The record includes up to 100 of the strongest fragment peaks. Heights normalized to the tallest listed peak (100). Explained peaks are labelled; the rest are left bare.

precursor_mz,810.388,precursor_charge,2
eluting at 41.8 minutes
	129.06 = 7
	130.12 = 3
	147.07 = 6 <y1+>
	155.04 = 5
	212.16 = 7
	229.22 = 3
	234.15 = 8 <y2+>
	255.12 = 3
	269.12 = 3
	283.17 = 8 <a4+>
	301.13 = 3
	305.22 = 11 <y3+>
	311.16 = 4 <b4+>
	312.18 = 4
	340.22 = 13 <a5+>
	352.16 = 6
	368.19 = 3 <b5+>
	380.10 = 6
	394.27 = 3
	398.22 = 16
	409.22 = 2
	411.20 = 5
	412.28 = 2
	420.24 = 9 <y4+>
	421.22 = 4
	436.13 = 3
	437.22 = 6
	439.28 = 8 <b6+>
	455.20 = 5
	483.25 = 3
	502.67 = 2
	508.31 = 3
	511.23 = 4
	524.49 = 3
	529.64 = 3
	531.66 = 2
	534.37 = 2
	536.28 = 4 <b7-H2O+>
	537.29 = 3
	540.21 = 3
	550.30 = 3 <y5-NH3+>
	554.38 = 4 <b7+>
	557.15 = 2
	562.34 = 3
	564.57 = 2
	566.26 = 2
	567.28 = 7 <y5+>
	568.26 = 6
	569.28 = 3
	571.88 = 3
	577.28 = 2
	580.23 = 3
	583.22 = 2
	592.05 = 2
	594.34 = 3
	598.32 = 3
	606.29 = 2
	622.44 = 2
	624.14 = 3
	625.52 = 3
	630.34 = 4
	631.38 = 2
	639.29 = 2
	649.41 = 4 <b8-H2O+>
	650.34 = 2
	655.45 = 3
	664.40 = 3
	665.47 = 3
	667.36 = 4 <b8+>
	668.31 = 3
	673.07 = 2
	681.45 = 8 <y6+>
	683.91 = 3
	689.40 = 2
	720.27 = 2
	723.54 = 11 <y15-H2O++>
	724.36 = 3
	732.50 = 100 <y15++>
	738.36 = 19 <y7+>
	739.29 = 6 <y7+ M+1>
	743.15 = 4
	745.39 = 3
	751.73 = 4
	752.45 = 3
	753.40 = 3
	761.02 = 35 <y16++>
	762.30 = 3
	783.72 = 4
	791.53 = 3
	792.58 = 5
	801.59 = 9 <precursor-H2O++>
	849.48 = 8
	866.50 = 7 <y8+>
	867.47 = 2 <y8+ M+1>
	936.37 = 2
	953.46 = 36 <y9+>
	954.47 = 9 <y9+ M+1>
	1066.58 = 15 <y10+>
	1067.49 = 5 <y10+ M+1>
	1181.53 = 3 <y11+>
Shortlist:
#1 VGPGGADLSQGNFDASK, high, 99%
Elemental formula: C68H106N20O26 | Calculated monoisotopic mass: 1618.7587 Da | Intensity explained: 59% | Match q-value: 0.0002 | Neutral mass: 1618.761 Da | Order taken from the database: P3-G4

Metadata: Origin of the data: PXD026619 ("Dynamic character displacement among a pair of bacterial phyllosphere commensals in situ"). Organisms in this study: Rhizobium sp. Leaf68 and Sphingomonas sp. Leaf257. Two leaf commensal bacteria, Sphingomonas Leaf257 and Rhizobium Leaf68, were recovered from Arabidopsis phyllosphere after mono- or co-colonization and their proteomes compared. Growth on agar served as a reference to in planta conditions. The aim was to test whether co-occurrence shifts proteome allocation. The protease here was trypsin. The measurements used Orbitrap Fusion as the mass spectrometer and HCD for fragmentation. Expect fragment mass errors of up to 0.5 m/z.